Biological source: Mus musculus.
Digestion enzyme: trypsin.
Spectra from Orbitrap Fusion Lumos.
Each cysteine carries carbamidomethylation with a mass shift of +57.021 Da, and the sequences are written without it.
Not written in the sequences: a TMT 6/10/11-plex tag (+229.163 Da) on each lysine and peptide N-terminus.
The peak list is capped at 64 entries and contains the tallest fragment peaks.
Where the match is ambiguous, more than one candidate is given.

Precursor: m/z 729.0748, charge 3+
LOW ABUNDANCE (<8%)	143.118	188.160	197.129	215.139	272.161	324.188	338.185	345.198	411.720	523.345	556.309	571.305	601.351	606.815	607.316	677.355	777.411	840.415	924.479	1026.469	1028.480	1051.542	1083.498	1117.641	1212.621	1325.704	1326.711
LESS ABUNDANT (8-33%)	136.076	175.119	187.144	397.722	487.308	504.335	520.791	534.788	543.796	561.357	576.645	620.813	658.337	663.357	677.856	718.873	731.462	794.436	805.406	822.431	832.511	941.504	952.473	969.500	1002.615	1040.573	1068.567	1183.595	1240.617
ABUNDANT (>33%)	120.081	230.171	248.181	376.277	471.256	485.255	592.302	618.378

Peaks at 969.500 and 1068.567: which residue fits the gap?
The distance between the peaks is 99.067, which fits the residue mass of valine (V), 99.068.

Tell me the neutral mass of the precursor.
It is 2184.203 Da, since (m/z − 1.00728) × 3 gives that value.

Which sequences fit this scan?
DRSSFFVN[+0.9840]GLTLGGQK
Certainty: high

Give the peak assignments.
y1 (376.28); y2 (504.34); y3 (561.36); y4 (618.38); y5 (731.46); y6 (832.51); y8 (1002.62); y9 (1117.64); b1 (345.20); b4 2+ (338.19); b5 (822.43); b5 2+ (411.72); b6 (969.50); b6 2+ (485.26); b7 (1068.57); b7 2+ (534.79); b8 (1183.60); b8 2+ (592.30); b9 (1240.62); b9 2+ (620.81); b10 2+ (677.36); y2-NH3 (487.31); y4-NH3 (601.35); b3-NH3 (571.31); b4-NH3 (658.34); b5-NH3 (805.41); b6-NH3 (952.47); b7-NH3 (1051.54); b11-H2O 2+ (718.87); a5 (794.44); a6 (941.50); a7 (1040.57); a9 (1212.62); internal-LT-CO (187.14); internal-LT-H2O (197.13); internal-LT (215.14); internal-GLT (272.16); imm(F) (120.08); tag ion (230.17); b10 2+ 13C (677.86)